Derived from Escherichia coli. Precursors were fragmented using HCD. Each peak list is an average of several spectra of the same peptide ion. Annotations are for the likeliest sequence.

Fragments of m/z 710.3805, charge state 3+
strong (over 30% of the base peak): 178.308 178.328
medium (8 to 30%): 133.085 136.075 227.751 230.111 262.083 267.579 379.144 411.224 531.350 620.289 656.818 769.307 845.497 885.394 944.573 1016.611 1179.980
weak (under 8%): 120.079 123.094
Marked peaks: 531.350 y5, 845.497 y8, 944.573 y9, 262.083 b2, 885.394 b8, 769.307 b7-NH3, 411.224 internal PLEA
Candidate: M(ox)NNPLEAVTQAVNSLVTALK
Conf.: good, 90%
Modifications: oxidation on M1
Chemical formula: C91H157N25O31S
Explained intensity: 25%
Bond coverage: 5 of 19
Order not fixed by the main ion series: M1-N2, N3-V8, T9-A11, N13-L15, V16-K20